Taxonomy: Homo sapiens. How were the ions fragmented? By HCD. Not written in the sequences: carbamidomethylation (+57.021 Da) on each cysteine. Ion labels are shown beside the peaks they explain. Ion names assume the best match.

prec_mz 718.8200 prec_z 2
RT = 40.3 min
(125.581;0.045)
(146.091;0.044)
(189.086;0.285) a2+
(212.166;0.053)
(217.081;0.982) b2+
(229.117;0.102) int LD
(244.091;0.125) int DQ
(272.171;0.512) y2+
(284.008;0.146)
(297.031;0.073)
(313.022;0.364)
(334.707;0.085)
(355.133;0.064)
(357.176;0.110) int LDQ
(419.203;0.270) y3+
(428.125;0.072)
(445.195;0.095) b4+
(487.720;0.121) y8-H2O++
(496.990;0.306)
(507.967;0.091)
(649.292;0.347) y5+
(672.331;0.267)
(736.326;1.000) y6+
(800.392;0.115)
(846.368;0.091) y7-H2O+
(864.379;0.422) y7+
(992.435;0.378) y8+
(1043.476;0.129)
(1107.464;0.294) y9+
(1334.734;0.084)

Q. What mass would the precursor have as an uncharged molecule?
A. With 1.00728 as the proton mass, (m/z − 1.00728) × 2 = 1435.625 Da.

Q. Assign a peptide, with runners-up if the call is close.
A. SELDQQSTEM(+15.99)PR (prob. 99%)

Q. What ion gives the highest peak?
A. m/z 736.326 is assigned as y6+, that is, the last 6 residues (STEMPR), charge 1+.